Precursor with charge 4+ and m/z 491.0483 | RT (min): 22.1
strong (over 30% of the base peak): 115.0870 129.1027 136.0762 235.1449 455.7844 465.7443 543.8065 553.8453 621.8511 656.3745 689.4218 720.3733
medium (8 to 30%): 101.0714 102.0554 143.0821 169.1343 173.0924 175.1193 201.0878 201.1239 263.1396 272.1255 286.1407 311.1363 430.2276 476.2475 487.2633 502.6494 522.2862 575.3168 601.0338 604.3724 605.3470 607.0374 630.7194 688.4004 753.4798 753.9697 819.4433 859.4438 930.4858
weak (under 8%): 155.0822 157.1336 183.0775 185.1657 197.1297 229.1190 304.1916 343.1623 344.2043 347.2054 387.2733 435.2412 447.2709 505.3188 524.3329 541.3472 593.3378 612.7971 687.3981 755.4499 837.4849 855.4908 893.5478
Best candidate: AAEAIKGLTPVPIRGQIAR (prob. 0.99)
Modifications: none
Elemental formula: C87H153N27O24
Error: +3.0 ppm
Matched intensity: 33%
Bonds covered: 11 of 18
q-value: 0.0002
Observed mass: 1960.164 Da
Order not fixed by the main ion series: G7-L8, P12-A18
Explained peaks:
101.0714 imm. Q
102.0554 imm. E
115.0870 a2
143.0821 b2
175.1193 y1
272.1255 b3
304.1916 y8^3
343.1623 b4
447.2709 y8-NH3^2
455.7844 y8^2
502.6494 y14^3
505.3188 y9^2
553.8453 y10^2
604.3724 y11^2
607.0374 y17^3
630.7194 y18^3
689.4218 y13^2
837.4849 b9-H2O
855.4908 b9
Probably co-isolated: EAQVIAGDYHLVR, 3+, precursor 490.93. Ions: b2 201.0878, y3 387.2733, y4 524.3329, y5 687.3981, y7 859.4438, y8 930.4858

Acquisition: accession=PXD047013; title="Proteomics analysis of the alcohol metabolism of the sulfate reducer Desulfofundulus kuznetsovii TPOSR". This sample is of Desulfofundulus sp. TPOSR origin. Proteins were subjected to digestion with trypsin. Data were collected with HCD fragmentation on Orbitrap Exploris 480.